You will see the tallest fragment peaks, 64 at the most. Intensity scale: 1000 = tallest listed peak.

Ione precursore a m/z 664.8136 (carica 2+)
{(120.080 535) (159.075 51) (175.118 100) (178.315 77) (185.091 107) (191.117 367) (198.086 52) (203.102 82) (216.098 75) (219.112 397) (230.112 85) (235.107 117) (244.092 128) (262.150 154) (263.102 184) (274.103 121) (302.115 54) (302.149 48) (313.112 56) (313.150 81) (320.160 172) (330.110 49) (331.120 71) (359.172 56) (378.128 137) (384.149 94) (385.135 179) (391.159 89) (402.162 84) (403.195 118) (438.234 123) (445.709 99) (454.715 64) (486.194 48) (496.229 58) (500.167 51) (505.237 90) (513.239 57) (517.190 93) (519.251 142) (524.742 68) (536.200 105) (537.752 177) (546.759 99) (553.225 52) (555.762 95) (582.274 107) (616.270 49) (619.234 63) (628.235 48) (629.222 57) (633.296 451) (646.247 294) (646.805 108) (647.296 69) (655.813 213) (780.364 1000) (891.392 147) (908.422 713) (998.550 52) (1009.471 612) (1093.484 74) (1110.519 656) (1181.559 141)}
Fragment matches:
175.118 y1 +R
262.150 y2 +S
519.251 y4 +QE
633.296 y5 +N
780.364 y6 +F
908.422 y7 +Q
454.715 y7(2+)
1009.471 y8 +T
505.237 y8(2+)
1110.519 y9 +T
555.762 y9(2+)
1181.559 y10 +A
219.112 b2 +FA
320.160 b3 +T
616.270 y5-NH3
891.392 y7-NH3
445.709 y7-H2O(2+)
496.229 y8-H2O(2+)
1093.484 y9-NH3
546.759 y9-H2O(2+)
582.274 y10-H2O(2+)
302.149 b3-H2O
403.195 b4-H2O
191.117 a2
655.813 precursor-H2O(2+)
185.091 internal TT-H2O
203.102 internal TT
230.112 internal TQ
120.080 F immonium
Best hit: FATTQFNQESR [99%]
PTMs: none
Elemental formula: C57H85N17O20
Precursor error: -2.3 ppm
Bond coverage: 9 of 10
Observed mass: 1327.613 Da

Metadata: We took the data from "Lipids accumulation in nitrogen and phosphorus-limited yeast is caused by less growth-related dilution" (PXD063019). The study's record names Yarrowia lipolytica and Rhodotorula toruloides. Sample conditions: strain: IFO0880; material: cells; method: label-free data-dependent acquisition, Orbitrap Fusion Lumos. Digestion was done with trypsin. Fragmentation was done with HCD.